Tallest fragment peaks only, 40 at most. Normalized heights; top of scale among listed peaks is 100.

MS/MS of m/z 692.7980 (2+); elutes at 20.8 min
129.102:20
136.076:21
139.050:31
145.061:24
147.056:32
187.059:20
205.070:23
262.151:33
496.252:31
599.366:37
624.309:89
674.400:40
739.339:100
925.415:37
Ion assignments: 262.151 (y2); 496.252 (y4); 624.309 (y5); 739.339 (y6); 925.415 (y7); 145.061 (b2); 136.076 (imm(Y))
Top hit: GSGGSNWDQAYSR
Est. probability: 0.99
Lower-ranked matches: none
Mods: none
Calculated monoisotopic mass: 1383.5804 Da
Precursor error: +0.8 ppm
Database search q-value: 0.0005
Neutral mass: 1383.581 Da
Termini: one end was not made by the enzyme
Residues the ladder does not order: G1-S2, G3-N6, A10-Y11, S12-R13

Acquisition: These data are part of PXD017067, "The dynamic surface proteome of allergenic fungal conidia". Digestion of the proteins employed trypsin. Measurements were performed with Q Exactive as the instrument.